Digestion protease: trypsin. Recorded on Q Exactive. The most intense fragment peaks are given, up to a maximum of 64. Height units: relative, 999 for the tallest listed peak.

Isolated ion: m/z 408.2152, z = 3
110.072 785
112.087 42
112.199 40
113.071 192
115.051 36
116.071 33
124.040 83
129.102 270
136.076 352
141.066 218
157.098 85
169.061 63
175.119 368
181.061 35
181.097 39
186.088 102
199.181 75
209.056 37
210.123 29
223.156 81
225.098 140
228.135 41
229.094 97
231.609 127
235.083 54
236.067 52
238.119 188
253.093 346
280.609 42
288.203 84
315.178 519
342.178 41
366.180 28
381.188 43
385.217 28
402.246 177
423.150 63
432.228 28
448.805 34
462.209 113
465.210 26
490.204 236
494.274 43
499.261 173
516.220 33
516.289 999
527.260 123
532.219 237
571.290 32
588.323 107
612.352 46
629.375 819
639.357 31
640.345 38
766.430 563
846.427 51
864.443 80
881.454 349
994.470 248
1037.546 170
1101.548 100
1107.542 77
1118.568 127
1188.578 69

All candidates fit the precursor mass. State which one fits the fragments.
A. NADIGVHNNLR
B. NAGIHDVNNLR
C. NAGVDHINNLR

Choice C, NAGVDHINNLR. In terms of matched b and y ions, the counts are 6 for A, 6 for B and 10 for C.

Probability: 99%
Fragment matches:
516.289: y4
629.375: y5
110.072: imm. H
766.430: y6
175.119: y1
881.454: y7
253.093: internal DH
129.102: internal GV-CO
402.246: y3
499.261: y4-NH3
1037.546: y9
225.098: b3-H2O
186.088: b2
229.094: internal NN
157.098: internal GV
288.203: y2
169.061: b2-NH3
612.352: y5-NH3
112.087: imm. R-NH3
342.178: b4
228.135: internal IN
385.217: y3-NH3
432.228: y7-H2O²⁺
366.180: internal DHI